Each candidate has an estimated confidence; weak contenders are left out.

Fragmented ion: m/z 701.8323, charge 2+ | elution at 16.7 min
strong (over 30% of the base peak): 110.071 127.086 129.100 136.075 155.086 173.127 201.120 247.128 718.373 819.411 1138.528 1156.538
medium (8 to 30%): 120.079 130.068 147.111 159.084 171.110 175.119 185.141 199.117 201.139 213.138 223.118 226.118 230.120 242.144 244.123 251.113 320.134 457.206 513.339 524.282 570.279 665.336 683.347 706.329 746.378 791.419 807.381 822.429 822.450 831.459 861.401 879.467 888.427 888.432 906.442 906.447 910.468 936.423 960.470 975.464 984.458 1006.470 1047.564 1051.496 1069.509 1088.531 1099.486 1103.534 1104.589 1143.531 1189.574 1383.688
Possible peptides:
1. GPSQAQHISYSLD (confidence 75%)
2. none of these (confidence 25%)
Precursor neutral mass: 1401.650 Da
Annotation: 136.08: imm(Y), 819.41: b8, 127.09: a2, 110.07: imm(H), 1138.53: b11-H2O, 1156.54: b11, 247.13: y2, 906.44: b9, 706.33: b7, 1069.51: b10, 888.43: b9-H2O, 1143.53: y10-H2O, 1051.50: b10-H2O, 791.42: a8

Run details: Peptides were generated by digestion with trypsin.